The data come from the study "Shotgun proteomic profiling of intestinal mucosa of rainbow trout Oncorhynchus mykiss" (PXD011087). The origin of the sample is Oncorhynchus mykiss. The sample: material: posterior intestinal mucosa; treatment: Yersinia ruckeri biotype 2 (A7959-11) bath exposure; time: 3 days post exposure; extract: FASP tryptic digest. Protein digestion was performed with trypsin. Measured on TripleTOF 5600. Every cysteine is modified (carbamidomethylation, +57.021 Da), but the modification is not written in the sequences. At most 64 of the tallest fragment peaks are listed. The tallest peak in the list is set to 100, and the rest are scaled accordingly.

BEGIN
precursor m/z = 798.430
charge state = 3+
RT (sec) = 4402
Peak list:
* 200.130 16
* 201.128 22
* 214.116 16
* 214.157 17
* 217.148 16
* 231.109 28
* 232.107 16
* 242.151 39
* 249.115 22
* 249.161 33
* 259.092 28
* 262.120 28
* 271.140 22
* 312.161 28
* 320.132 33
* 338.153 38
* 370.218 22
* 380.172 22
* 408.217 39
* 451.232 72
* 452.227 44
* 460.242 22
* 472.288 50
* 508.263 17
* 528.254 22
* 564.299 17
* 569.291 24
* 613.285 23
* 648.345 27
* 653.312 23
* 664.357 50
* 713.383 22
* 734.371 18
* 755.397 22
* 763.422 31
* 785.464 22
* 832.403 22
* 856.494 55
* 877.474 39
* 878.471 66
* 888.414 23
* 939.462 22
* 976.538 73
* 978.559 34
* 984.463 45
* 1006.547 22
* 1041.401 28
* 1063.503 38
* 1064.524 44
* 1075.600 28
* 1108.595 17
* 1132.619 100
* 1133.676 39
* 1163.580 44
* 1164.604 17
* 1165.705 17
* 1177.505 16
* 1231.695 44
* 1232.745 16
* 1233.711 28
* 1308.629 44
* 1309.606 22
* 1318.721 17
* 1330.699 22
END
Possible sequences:
  EAHIPSVAEEVVGVVNVTTLSSR: 0.90
Modifications: none; Molecular formula: C103H173N29O36; Intensity explained: 27%; Backbone bonds with an ion: 10 of 22; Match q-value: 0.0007; Neutral mass: 2392.268 Da
Explained peaks: 664.357 -> y6, 763.422 -> y7, 877.474 -> y8, 976.538 -> y9, 1075.600 -> y10, 1132.619 -> y11, 1231.695 -> y12, 451.232 -> b4, 734.371 -> b7, 1063.503 -> b10, 320.132 -> b3-H2O